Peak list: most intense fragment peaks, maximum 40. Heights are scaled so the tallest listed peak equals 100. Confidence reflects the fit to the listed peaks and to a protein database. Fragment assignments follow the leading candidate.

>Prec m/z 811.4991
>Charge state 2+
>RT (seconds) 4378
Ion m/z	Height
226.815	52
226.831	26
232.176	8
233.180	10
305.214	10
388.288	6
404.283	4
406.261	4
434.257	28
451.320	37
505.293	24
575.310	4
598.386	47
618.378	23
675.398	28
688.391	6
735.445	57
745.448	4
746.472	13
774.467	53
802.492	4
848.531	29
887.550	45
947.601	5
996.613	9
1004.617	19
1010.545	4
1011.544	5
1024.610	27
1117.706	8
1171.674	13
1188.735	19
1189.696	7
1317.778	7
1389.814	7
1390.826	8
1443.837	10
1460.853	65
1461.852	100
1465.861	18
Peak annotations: 451.320 [y_1], 598.386 [y_2], 735.445 [y_3], 848.531 [y_4], 947.601 [y_5], 1004.617 [y_6], 1117.706 [y_7], 1188.735 [y_8], 434.257 [b_1], 505.293 [b_2], 618.378 [b_3], 675.398 [b_4], 774.467 [b_5], 887.550 [b_6], 1024.610 [b_7], 1171.674 [b_8], 406.261 [a_1], 746.472 [a_5], 996.613 [a_7], 802.492 [precursor-H2O++], 305.214 [whole tag]
Top candidate: (tmtpro)-EALGVLHFK(tmtpro)
Posterior probability: 0.99
Mass error: -0.7 ppm | Intensity explained: 59% | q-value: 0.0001 | Neutral mass: 1620.984 Da | Residues whose order the peaks leave open: none

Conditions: Digestion: trypsin. Acquired on Orbitrap Fusion Lumos.